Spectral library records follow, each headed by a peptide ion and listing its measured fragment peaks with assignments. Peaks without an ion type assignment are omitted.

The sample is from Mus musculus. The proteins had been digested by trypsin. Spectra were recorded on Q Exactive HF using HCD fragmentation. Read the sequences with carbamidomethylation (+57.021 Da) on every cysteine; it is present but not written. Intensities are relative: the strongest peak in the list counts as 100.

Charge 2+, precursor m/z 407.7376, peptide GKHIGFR
mz 315.180 abund 100 "y5++"
mz 379.209 abund 41 "y3"
mz 492.293 abund 39 "y4"
mz 110.072 abund 33 "H immonium"
mz 629.353 abund 22 "y5"
mz 223.156 abund 19 "internal HI-CO"
mz 186.124 abund 15 "b2"
mz 305.172 abund 13 "b3-H2O"
mz 175.119 abund 12 "y1"
mz 84.081 abund 12 "K-NH3 immonium"
mz 251.150 abund 10 "internal HI"
mz 86.097 abund 5 "L/I immonium"
mz 436.266 abund 5 "b4"
mz 323.182 abund 4 "b3"
mz 169.097 abund 4 "b2-NH3"
mz 168.113 abund 3 "b2-H2O"
mz 398.734 abund 2 "parent-H2O++"
mz 158.092 abund 2 "y1-NH3"
mz 295.191 abund 2 "a3"
mz 120.081 abund 2 "F immonium"
mz 112.087 abund 2 "R-NH3 immonium"
mz 322.189 abund 2 "y2"
mz 475.263 abund 1 "y4-NH3"
Estimated probability: 0.99

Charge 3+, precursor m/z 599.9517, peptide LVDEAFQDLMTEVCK
mz 636.301 abund 100 "y5"
mz 767.341 abund 93 "y6"
mz 307.143 abund 79 "y2"
mz 185.165 abund 59 "a2"
mz 316.114 abund 55 "internal DEA"
mz 129.102 abund 50 "y1-H2O"
mz 406.211 abund 45 "y3"
mz 147.113 abund 36 "y1"
mz 528.265 abund 35 "b5"
mz 918.422 abund 34 "b8"
mz 535.254 abund 32 "y4"
mz 995.450 abund 32 "y8"
mz 213.160 abund 22 "b2"
mz 130.086 abund 20 "y1-NH3"
mz 328.187 abund 17 "b3"
mz 675.334 abund 16 "b6"
mz 463.182 abund 16 "internal DEAF"
mz 391.162 abund 15 "internal FQD"
mz 289.133 abund 14 "y2-H2O"
mz 749.329 abund 13 "y6-H2O"
mz 415.181 abund 12 "internal VDEA"
mz 517.243 abund 12 "y4-H2O"
mz 457.229 abund 11 "b4"
Estimated probability: 0.99

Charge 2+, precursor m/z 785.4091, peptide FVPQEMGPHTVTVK
mz 662.341 abund 100 "y12++"
mz 226.119 abund 37 "internal PQ"
mz 1098.562 abund 33 "y10"
mz 219.150 abund 30 "a2"
mz 1323.677 abund 28 "y12"
mz 838.479 abund 26 "y8"
mz 355.162 abund 24 "internal PQE"
mz 969.522 abund 22 "y9"
mz 120.081 abund 21 "F immonium"
mz 147.113 abund 15 "y1"
mz 110.072 abund 15 "H immonium"
mz 605.303 abund 13 "y11-NH3++"
mz 653.337 abund 13 "y12-H2O++"
mz 347.228 abund 13 "y3"
mz 781.460 abund 12 "y7"
mz 129.103 abund 10 "y1-H2O"
mz 198.124 abund 9 "internal PQ-CO"
mz 1080.544 abund 8 "y10-H2O"
mz 486.203 abund 8 "internal PQEM"
mz 246.181 abund 8 "y2"
mz 247.144 abund 7 "b2"
mz 1226.623 abund 7 "y11"
mz 130.086 abund 5 "y1-NH3"
mz 604.808 abund 5 "y11-H2O++"
mz 446.297 abund 5 "y4"
mz 547.345 abund 5 "y5"
mz 613.812 abund 5 "y11++"
mz 1305.669 abund 4 "y12-H2O"
Estimated probability: 0.99

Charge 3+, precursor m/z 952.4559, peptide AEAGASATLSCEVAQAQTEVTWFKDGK
mz 201.087 abund 100 "b2"
mz 1608.805 abund 73 "y14"
mz 1409.704 abund 64 "y12"
mz 881.450 abund 62 "y7"
mz 1210.610 abund 59 "y10"
mz 594.327 abund 48 "y5"
mz 447.256 abund 37 "y4"
mz 329.144 abund 34 "b4"
mz 1149.555 abund 34 "y20++"
mz 1042.489 abund 32 "y18++"
mz 469.204 abund 31 "b6-H2O"
mz 980.518 abund 31 "y8"
mz 780.400 abund 31 "y6"
mz 319.161 abund 30 "y3"
mz 1537.774 abund 30 "y13"
mz 1109.557 abund 30 "y9"
mz 1338.658 abund 30 "y11"
mz 204.134 abund 28 "y2"
mz 272.124 abund 28 "b3"
mz 311.134 abund 25 "b4-H2O"
mz 1228.574 abund 25 "y22++"
mz 200.102 abund 24 "internal AQ"
mz 1185.066 abund 22 "y21++"
mz 1099.024 abund 21 "y19++"
mz 1707.842 abund 18 "y15"
mz 1220.081 abund 18 "y22-NH3++"
mz 1321.629 abund 17 "y11-NH3"
mz 400.181 abund 17 "b5"
mz 1520.736 abund 15 "y13-NH3"
mz 641.292 abund 15 "b8-H2O"
mz 476.180 abund 14 "internal SCEV"
mz 1328.136 abund 13 "y25++"
mz 1836.902 abund 13 "y16"
mz 372.188 abund 13 "a5"
mz 377.111 abund 13 "internal SCE"
mz 271.140 abund 12 "internal AQA"
mz 301.151 abund 12 "y3-H2O"
mz 487.216 abund 12 "b6"
mz 2083.950 abund 11 "y18"
Estimated probability: 0.99

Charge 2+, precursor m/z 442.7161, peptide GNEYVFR
mz 421.255 abund 100 "y3"
mz 322.187 abund 60 "y2"
mz 175.119 abund 53 "y1"
mz 172.072 abund 46 "b2"
mz 584.319 abund 46 "y4"
mz 136.075 abund 43 "Y immonium"
mz 72.081 abund 42 "V immonium"
mz 120.081 abund 41 "F immonium"
mz 155.045 abund 35 "b2-NH3"
mz 284.087 abund 21 "b3-NH3"
mz 305.161 abund 17 "y2-NH3"
mz 713.358 abund 16 "y5"
mz 102.055 abund 12 "E immonium"
mz 301.113 abund 11 "b3"
mz 84.045 abund 11 "E-H2O immonium"
mz 158.093 abund 8 "y1-NH3"
mz 144.076 abund 6 "a2"
mz 87.056 abund 5 "N immonium"
mz 112.087 abund 4 "R-NH3 immonium"
mz 695.347 abund 4 "y5-H2O"
Estimated probability: 0.99